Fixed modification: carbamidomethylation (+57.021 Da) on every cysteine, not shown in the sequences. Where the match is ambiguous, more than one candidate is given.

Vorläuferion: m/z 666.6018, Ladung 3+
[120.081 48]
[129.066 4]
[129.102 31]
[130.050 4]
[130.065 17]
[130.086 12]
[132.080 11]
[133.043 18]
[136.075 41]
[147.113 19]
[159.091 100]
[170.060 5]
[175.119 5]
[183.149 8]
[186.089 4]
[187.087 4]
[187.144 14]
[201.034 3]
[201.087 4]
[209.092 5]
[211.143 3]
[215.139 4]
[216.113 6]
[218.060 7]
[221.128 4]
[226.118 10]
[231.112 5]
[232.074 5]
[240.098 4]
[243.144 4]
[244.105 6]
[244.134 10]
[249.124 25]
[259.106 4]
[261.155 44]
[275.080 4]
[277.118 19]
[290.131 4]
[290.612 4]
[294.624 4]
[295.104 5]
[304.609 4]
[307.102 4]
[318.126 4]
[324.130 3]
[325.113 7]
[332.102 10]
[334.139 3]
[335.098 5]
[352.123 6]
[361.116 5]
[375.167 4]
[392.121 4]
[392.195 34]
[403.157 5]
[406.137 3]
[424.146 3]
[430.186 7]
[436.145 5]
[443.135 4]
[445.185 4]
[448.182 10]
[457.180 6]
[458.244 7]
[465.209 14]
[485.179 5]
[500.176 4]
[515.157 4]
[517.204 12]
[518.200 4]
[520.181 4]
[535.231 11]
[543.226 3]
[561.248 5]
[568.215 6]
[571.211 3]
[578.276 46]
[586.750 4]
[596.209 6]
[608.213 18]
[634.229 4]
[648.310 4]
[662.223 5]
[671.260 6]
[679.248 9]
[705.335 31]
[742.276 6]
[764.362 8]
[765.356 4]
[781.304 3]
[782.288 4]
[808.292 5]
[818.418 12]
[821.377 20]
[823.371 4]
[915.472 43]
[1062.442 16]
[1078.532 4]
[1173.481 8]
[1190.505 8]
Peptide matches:
1) FEGNCAEQD[Dehydrated]GSGWWMNK	0.50
2) FEGNCAEQDGS[Dehydrated]GWWMNK	0.40
Protein: Fibrinogen gamma chain (FGG, P02679)
Taxon: Homo sapiens
Assigned peaks (best match): {"159.09": "imm(W)", "120.08": "imm(F)", "578.28": "y4", "261.16": "y2", "392.20": "y3", "129.10": "y1-H2O", "249.12": "a2", "821.38": "y6", "147.11": "y1", "277.12": "b2", "133.04": "imm(C(cam))", "608.21": "b5", "1062.44": "y9", "130.09": "y1-NH3", "332.10": "internal-GNC", "448.18": "b4", "679.25": "b6", "1173.48": "y10-NH3", "1190.51": "y10", "430.19": "internal-GWW", "216.11": "internal-GW-CO", "244.11": "internal-GW", "561.25": "y4-NH3", "232.07": "internal-CA", "808.29": "b7", "361.12": "internal-CAE", "662.22": "b6-NH3", "290.13": "internal-WM-CO", "318.13": "internal-WM", "201.09": "internal-AE", "586.75": "y10-H2O^2", "243.14": "y2-H2O", "375.17": "y3-NH3", "259.11": "b2-H2O", "275.08": "internal-NC", "334.14": "b3"}

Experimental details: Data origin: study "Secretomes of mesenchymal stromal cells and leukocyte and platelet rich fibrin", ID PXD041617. The biological material was derived from Homo sapiens. Sample conditions: material: L-PRF conditioned medium; extract: conditioned medium, 3 kDa ultrafiltration. Digested with trypsin. Recorded with HCD fragmentation (instrument: LTQ Orbitrap Elite).